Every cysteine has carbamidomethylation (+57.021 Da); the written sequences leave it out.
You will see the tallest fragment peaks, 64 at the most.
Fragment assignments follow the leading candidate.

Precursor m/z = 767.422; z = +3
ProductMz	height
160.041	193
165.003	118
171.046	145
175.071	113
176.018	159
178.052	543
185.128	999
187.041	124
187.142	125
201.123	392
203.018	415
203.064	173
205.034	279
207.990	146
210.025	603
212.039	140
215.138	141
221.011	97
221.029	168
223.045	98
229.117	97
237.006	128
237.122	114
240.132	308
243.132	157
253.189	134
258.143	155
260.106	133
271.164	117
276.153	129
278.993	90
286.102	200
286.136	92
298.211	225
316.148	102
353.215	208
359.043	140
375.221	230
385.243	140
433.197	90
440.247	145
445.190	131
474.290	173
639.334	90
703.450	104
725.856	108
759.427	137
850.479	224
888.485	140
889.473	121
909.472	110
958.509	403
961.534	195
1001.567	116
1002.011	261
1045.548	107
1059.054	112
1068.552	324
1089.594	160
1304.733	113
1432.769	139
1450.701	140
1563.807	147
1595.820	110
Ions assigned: 276.153 is y_2 +EK, 375.221 is y_3 +V, 474.290 is y_4 +V, 759.427 is y_7 +GEV, 1450.701 is y_14, 725.856 is y_14²⁺, 1563.807 is y_15 +I, 958.509 is y_19²⁺, 1002.011 is y_20²⁺ +S, 185.128 is b_2 +AL, 298.211 is b_3 +L, 385.243 is b_4 +S, 258.143 is y_2-H2O, 240.132 is internal PAA, 286.136 is internal GEV, 353.215 is internal PAAL
Proposed peptide: ALLSPAALIAQNAGVEGEVVVEK plus a sodium ion in place of a proton (+21.982 Da), site not determined
Probability: 40%
Alternatives: anything else (prob. 60%)
Neutral mass: 2299.244 Da

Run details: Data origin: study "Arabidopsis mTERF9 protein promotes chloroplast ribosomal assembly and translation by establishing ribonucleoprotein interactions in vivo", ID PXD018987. Sample origin: Arabidopsis thaliana. The study defines the in vivo protein interactome of the chloroplast mTERF9 protein in Arabidopsis by co-immunoprecipitation followed by mass spectrometry. Immunoprecipitates from the mTERF9 bait line are compared with wild-type controls, each in triplicate and each done in two conditions, coded as with and without (probably RNase treatment). Protease for the digest: trypsin. Instrument for these spectra: Q Exactive.